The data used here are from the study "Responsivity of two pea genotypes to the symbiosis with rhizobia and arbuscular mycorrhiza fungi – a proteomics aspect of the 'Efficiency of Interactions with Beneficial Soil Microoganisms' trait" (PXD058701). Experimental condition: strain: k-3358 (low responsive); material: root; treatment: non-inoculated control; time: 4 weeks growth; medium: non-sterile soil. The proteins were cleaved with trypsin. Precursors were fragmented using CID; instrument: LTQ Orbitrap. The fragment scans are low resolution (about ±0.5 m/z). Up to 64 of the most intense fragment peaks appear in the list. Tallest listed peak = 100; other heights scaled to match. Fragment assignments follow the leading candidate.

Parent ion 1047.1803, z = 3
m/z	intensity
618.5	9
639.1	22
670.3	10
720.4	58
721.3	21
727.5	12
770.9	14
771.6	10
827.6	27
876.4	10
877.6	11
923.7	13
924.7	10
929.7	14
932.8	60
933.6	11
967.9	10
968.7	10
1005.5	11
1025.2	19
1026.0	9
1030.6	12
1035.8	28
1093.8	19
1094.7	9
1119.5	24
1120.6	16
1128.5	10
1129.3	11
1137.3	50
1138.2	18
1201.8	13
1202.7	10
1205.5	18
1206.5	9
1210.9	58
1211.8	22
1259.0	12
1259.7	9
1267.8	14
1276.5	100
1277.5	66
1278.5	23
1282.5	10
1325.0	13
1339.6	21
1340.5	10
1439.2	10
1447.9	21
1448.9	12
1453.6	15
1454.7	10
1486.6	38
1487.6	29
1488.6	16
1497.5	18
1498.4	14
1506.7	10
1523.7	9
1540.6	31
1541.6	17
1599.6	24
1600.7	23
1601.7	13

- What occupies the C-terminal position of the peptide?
  K = lysine.

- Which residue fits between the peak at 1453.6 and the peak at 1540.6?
  Taking the difference yields 87.0, in agreement with serine (S), residue mass 87.0.

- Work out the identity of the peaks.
  618.5 y5; 876.4 y7; 1005.5 y8; 1119.5 y9; 1282.5 y10; 1339.6 y11; 670.3 y11++; 1453.6 y12; 1540.6 y13; 770.9 y13++; 827.6 y14++; 932.8 y16++; 967.9 y17++; 1025.2 y18++; 1093.8 y19++; 1137.3 y20++; 1210.9 y21++; 720.4 b6; 1205.5 b10; 1276.5 b11; 1486.6 b13; 1599.6 b14; 929.7 b17++; 1447.9 b25++; 1497.5 b26++; 721.3 b6 isotope; 1120.6 y9 isotope; 1206.5 b10 isotope; 1277.5 b11 isotope; 1340.5 y11 isotope; 1454.7 y12 isotope; 1487.6 b13 isotope; 1541.6 y13 isotope; 1600.7 b14 isotope

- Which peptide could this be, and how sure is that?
  [Gln->pyro-Glu]-QYAFNLFSHNAPILSNGYNEEEMKLVK (secure)

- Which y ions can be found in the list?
  y5, y7, y8, y9, y10, y11, y12, y13, y14, y16, y17, y18, y19, y20 and y21.

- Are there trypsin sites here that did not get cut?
  1, on the C-terminal side of K24.